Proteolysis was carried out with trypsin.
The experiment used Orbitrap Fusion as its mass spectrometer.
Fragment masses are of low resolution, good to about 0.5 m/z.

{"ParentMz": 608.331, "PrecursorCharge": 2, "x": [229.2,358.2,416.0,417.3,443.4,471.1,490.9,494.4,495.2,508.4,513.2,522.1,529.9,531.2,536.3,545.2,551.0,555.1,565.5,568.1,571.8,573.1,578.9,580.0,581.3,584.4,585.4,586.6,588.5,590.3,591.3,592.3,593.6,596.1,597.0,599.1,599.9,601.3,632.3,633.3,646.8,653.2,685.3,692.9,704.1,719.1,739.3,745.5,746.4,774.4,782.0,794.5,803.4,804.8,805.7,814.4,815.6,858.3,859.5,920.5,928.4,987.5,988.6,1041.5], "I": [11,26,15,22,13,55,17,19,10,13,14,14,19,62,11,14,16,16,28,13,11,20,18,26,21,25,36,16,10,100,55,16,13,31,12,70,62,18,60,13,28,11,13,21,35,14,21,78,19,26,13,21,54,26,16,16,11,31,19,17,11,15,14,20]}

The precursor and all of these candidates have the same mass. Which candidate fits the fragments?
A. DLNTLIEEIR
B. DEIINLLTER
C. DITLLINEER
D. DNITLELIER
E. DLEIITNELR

E
b and y ions matched to peaks: 7 for A, 7 for B, 6 for C, 4 for D and 15 for E.

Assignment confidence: 99%
Fragment ions: 229.2 (b2); 358.2 (b3); 417.3 (y3); 471.1 (b4); 494.4 (y8++); 513.2 (y4-H2O); 531.2 (y4); 551.0 (y9++); 584.4 (b5); 599.1 (prec-H2O++); 632.3 (y5); 633.3 (y5 13C); 685.3 (b6); 745.5 (y6); 746.4 (y6 13C); 858.3 (y7); 859.5 (y7 13C); 928.4 (b8); 987.5 (y8); 1041.5 (b9)